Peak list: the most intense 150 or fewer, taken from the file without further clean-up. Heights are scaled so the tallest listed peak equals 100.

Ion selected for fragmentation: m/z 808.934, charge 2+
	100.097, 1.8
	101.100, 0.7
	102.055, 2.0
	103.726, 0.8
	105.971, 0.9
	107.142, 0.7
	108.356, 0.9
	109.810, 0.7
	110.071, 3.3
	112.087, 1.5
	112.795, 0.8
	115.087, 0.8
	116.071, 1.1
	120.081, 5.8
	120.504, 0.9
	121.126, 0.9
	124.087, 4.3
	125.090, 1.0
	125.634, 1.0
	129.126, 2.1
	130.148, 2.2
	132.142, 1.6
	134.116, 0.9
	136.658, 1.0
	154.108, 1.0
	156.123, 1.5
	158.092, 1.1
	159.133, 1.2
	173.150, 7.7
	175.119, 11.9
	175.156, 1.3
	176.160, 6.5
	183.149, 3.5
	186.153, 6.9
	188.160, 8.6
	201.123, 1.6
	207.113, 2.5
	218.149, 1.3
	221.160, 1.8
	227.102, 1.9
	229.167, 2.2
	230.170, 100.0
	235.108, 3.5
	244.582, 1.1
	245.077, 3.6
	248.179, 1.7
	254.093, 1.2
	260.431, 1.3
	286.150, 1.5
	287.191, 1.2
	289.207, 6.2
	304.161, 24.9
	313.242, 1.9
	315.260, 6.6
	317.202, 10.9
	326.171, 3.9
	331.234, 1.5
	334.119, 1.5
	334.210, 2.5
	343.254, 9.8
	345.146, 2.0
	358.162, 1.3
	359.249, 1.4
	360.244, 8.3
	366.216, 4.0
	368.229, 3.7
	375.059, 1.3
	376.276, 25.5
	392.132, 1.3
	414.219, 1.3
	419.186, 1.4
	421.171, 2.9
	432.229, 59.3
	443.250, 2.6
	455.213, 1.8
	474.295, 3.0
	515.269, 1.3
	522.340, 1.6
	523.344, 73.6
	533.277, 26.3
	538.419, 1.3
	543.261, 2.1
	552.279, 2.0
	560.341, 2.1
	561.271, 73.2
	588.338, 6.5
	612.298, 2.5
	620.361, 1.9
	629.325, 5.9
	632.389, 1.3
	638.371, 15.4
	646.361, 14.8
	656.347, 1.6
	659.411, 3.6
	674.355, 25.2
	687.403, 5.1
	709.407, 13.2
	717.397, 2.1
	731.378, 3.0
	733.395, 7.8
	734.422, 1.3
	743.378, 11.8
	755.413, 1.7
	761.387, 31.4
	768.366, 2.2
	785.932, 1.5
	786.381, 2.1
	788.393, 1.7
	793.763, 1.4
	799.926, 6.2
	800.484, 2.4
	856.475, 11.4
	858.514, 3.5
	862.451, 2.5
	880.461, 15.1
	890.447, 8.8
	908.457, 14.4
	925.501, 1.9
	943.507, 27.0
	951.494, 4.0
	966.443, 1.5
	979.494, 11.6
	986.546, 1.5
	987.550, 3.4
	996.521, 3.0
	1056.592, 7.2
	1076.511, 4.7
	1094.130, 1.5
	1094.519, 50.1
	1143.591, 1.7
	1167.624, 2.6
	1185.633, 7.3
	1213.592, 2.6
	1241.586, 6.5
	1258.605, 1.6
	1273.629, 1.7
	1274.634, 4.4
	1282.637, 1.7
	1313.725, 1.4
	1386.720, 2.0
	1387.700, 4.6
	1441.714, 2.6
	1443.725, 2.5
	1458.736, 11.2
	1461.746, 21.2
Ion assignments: 376.276 = y1 | 523.344 = y2 | 638.371 = y3 | 709.407 = y4 | 856.475 = y5 | 943.507 = y6 | 1056.592 = y7 | 1185.633 = y8 | 317.202 = b1 | 432.229 = b2 | 561.271 = b3 | 674.355 = b4 | 761.387 = b5 | 908.457 = b6 | 979.494 = b7 | 1094.519 = b8 | 1241.586 = b9 | 359.249 = y1-NH3 | 620.361 = y3-H2O | 925.501 = y6-H2O | 1167.624 = y8-H2O | 414.219 = b2-H2O | 543.261 = b3-H2O | 656.347 = b4-H2O | 743.378 = b5-H2O | 890.447 = b6-H2O | 1076.511 = b8-H2O | 289.207 = a1 | 533.277 = a3 | 646.361 = a4 | 733.395 = a5 | 880.461 = a6 | 951.494 = a7 | 1213.592 = a9 | 799.926 = prec-H2O 2+ | 201.123 = int IS | 207.113 = int SF-CO | 235.108 = int SF | 245.077 = int DE | 358.162 = int DEI | 421.171 = int SFAD | 102.055 = E immonium | 120.081 = F immonium | 230.170 = tag ion | 129.126 = tag reporter | 130.148 = tag reporter
Assignment: [+229.1629]-SDEISFADFK[+229.1629], 99%
Chemical formula: C68[13C]8H115N13[15N]2O23
Theoretical neutral mass: 1615.8499 Da
Cleavages seen: 9 of 9
Source protein: Rab3 GTPase-activating protein catalytic subunit (RAB3GAP1, Q15042)
Residues: 62-71
Precursor neutral mass: 1615.853 Da

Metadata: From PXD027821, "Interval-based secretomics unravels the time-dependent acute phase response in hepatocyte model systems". The origin of the sample is Homo sapiens. Experimental condition: material: secretome (cell culture supernatant). The digest was prepared with trypsin. Data were collected on Q Exactive.